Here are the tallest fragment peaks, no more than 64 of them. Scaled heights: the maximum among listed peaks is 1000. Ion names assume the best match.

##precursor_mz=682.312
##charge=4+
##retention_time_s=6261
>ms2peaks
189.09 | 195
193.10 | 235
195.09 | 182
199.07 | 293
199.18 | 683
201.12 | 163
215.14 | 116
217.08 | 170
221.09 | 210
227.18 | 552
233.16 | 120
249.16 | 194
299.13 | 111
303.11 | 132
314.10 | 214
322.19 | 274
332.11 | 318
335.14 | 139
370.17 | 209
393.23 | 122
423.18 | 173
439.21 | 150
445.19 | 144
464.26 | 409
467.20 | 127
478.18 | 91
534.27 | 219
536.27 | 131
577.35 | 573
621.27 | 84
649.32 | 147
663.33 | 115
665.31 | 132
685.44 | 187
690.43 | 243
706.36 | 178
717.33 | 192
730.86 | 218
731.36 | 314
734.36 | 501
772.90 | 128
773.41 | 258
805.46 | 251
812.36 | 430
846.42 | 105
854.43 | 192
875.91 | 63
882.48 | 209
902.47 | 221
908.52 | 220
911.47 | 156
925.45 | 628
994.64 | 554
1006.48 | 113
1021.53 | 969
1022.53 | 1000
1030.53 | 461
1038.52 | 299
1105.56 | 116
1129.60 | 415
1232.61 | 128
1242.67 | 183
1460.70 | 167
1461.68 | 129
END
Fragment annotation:
925.45	y7
734.36	b8
812.36	y6
731.36	y12++ iso1
1038.52	y8
534.27	y4
730.86	y12++
717.33	b8-NH3
706.36	a8
1460.70	y12
439.21	a5
1232.61	y10
467.20	b5
621.27	b7
Peptide: ANSGHPGLPM[Oxidation]GC[Carbamidomethyl]APMGHILYDEVMR
How sure: probable, 90%
PTMs: oxidation on M10 and carbamidomethylation on C12; Elemental formula: C115H180N34O35S4; Intensity explained: 22%; Cleavages seen: 9 of 24; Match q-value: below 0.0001; Observed mass: 2725.219 Da; Residues whose order the peaks leave open: A1-H5, P6-G7, P9-A13, P14-M15, G16-H17, Y20-D21, E22-R25

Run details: Origin (species): Glycine max. The sample: material: leaf; setting: growth chamber, vermiculite; time: 28 days after planting. The protease here was trypsin. Instrument for these spectra: Q Exactive HF.